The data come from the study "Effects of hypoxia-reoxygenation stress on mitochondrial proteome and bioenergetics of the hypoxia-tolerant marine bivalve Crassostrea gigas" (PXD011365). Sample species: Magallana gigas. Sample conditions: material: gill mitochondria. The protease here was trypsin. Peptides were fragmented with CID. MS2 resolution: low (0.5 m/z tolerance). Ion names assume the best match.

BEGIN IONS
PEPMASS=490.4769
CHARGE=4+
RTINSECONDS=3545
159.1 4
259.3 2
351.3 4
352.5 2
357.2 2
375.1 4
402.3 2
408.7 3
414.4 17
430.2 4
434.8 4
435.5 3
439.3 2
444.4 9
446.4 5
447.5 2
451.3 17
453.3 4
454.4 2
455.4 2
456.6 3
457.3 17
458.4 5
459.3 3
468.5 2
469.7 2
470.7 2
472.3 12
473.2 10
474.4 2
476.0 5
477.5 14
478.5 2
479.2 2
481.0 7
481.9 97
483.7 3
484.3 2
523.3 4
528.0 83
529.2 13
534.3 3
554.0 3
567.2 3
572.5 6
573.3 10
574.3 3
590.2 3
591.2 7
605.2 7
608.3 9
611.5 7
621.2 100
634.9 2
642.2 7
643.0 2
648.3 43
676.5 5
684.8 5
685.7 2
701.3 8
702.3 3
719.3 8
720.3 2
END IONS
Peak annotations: 159.1 Imm-W, 375.1 b3, 414.4 y9+++, 444.4 b7-H2O++, 457.3 y10+++, 528.0 y8++, 573.3 b5-H2O, 591.2 b5, 621.2 y9++, 701.3 b6-H2O, 719.3 b6, 720.3 b6 M+1
Best match: QDMTDQWADRWEHLK - 0.99
Mods: none; Calculated mass: 1957.8741 Da; Intensity explained: 43%; Bonds covered: 4 of 14; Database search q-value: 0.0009; Neutral mass: 1957.878 Da